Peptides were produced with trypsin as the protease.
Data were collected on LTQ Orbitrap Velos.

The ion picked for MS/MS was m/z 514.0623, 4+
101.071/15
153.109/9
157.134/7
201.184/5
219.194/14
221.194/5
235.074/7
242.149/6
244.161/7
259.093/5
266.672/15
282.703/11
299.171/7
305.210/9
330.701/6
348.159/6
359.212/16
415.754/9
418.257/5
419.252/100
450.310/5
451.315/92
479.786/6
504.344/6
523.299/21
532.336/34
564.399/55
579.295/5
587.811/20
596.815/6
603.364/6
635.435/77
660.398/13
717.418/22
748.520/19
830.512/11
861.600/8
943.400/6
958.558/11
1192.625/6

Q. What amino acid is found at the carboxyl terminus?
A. Lysine, symbol K.

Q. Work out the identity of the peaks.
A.
- y1+ +K[iTRAQ8plex], 451.315
- y2+ +L, 564.399
- y2++, 282.703
- y3+ +A, 635.435
- y4+ +L, 748.520
- y5+ +L, 861.600
- b1+ +[iTRAQ8plex]-N, 419.252
- b2+ +I, 532.336
- b3+ +Q, 660.398
- b4+ +G, 717.418
- b6+ +LQ, 958.558
- b8+ +SM[Oxidation], 1192.625
- y8-H2O++, 603.364
- a2+, 504.344
- int. SM[Oxidation], 235.074
- int. IQ, 242.149
- int. IQG, 299.171
- int. SM[Oxidation]L, 348.159
- immonium Q, 101.071
- intact tag, 305.210

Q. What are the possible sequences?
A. [iTRAQ8plex]-NIQGLQSM[Oxidation]LLALK[iTRAQ8plex]
Reliability: 0.99

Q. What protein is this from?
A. Uncharacterized protein (VPS45, B5Y3H5), residues 153 to 165.

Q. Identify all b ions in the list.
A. b1, b2, b3, b4, b6 and b8.

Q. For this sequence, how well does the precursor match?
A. Error -1.2 ppm vs. calculated m/z 514.0629.